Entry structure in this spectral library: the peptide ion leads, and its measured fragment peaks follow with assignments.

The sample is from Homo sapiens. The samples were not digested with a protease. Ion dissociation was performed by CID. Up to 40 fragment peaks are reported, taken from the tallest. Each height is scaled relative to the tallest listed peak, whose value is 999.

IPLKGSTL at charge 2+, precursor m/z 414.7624
(183.149, 40) = a2+
(211.144, 45) = b2+
(326.965, 20)
(340.211, 14) = b7-H2O++
(344.976, 351)
(349.217, 17) = b7++
(358.221, 999) = y7++
(391.760, 14)
(396.753, 35)
(470.289, 23)
(505.298, 32) = y5+
(507.802, 33)
(526.830, 27)
(618.383, 201) = y6+
(697.424, 31) = b7+
(715.436, 287) = y7+
Est. probability: 90%
Not ruled out: IPLKTKE (5%)

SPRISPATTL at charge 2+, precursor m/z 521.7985
(151.135, 82)
(178.241, 42)
(178.251, 46)
(233.150, 132) = y2+
(251.150, 20)
(281.051, 62)
(283.048, 93)
(299.062, 306)
(301.059, 307)
(334.197, 32) = y3+
(406.226, 20)
(417.035, 46)
(429.236, 24)
(430.257, 20)
(433.247, 21)
(438.240, 220)
(442.252, 29)
(447.246, 552) = b9-H2O++
(453.763, 25)
(454.276, 22) = b4+
(456.251, 435) = b9++
(489.815, 51)
(490.780, 88)
(494.784, 54)
(502.287, 130) = y5+
(503.106, 20)
(503.788, 999)
(503.833, 21)
(505.106, 603)
(541.310, 162) = b5+
(589.319, 26) = y6+
(688.873, 26)
(689.368, 52)
(709.399, 109) = b7+
(728.378, 24)
(791.415, 51)
(810.447, 327) = b8+
(892.456, 20)
(893.475, 20)
(911.495, 62) = b9+
Est. probability: 99%

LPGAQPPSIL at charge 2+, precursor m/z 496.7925
(151.130, 47)
(151.138, 24)
(173.129, 45) = internal-SI-CO
(178.240, 30)
(178.250, 44)
(184.073, 56)
(201.123, 42) = internal-SI
(203.121, 30)
(203.139, 19)
(219.134, 455)
(219.146, 17)
(231.116, 28)
(331.187, 17)
(354.177, 20) = internal-PGAQ
(387.730, 19)
(411.260, 28) = y4-H2O+
(417.248, 36)
(422.239, 66)
(429.270, 45) = y4+
(431.245, 287)
(440.215, 17)
(440.250, 69)
(442.738, 27)
(464.786, 80)
(467.261, 890) = b5+
(478.782, 259)
(478.835, 17)
(479.224, 19)
(480.212, 18)
(508.313, 184) = y5-H2O+
(526.324, 770) = y5+
(564.312, 66) = b6+
(650.387, 40)
(748.399, 22) = b8+
(763.472, 140)
(774.451, 999)
(790.448, 31)
(843.473, 65) = b9-H2O+
(861.483, 500) = b9+
(879.494, 21) = y9+
Est. probability: 99%

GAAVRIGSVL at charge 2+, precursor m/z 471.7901
(151.134, 12)
(187.108, 14)
(200.103, 14) = b3+
(231.170, 13) = y2+
(318.202, 16) = y3+
(371.233, 14)
(375.225, 10) = y4+
(392.246, 34)
(397.237, 54) = b9-H2O++
(406.243, 93) = b9++
(407.761, 44) = y8++
(448.788, 17)
(453.782, 14)
(455.248, 999)
(488.308, 32) = y5+
(568.357, 25) = b6+
(571.381, 16)
(625.379, 59) = b7+
(644.409, 55) = y6+
(712.411, 41) = b8+
(741.488, 31)
(743.479, 25) = y7+
(759.475, 11)
(811.479, 70) = b9+
(814.513, 22) = y8+
Est. probability: 99%